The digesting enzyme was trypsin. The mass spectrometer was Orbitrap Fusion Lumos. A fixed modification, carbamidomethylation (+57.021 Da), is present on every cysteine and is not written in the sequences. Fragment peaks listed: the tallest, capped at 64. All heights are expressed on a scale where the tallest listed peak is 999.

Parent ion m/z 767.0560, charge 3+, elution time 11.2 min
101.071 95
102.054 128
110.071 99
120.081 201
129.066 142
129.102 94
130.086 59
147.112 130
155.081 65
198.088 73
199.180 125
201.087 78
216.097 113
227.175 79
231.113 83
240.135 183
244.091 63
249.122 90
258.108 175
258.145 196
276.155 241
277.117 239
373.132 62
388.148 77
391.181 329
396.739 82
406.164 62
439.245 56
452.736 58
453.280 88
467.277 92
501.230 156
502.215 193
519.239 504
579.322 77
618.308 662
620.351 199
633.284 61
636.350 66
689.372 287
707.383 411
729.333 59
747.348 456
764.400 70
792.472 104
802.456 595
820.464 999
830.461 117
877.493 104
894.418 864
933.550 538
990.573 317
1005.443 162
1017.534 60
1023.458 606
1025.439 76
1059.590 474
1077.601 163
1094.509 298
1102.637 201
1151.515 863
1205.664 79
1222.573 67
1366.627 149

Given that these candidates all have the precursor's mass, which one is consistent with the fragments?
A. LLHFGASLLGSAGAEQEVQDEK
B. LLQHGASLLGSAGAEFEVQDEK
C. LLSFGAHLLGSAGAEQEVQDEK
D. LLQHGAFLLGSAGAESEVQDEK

The peptide is LLQHGASLLGSAGAEFEVQDEK (B).

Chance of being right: 0.99
Annotation:
  147.112 y_1
  276.155 y_2
  391.181 y_3
  519.239 y_4
  618.308 y_5
  747.348 y_6
  894.418 y_7
  1023.458 y_8
  1094.509 y_9
  1151.515 y_10
  1222.573 y_11
  1366.627 y_13
  227.175 b_2
  620.351 b_6
  707.383 b_7
  820.464 b_8
  933.550 b_9
  467.277 b_9(2+)
  990.573 b_10
  1077.601 b_11
  1205.664 b_13
  129.102 y_1-H2O
  130.086 y_1-NH3
  258.145 y_2-H2O
  501.230 y_4-H2O
  502.215 y_4-NH3
  729.333 y_6-H2O
  1005.443 y_8-H2O
  689.372 b_7-H2O
  802.456 b_8-H2O
  1059.590 b_11-H2O
  199.180 a_2
  792.472 a_8
  129.066 internal GA
  198.088 internal GAS-H2O
  201.087 internal AE
  216.097 internal GAS
  244.091 internal QD
  249.122 internal EF-CO
  258.108 internal GAE
  277.117 internal EF
  373.132 internal QDE
  101.071 imm(Q)
  102.054 imm(E)
  110.071 imm(H)
  120.081 imm(F)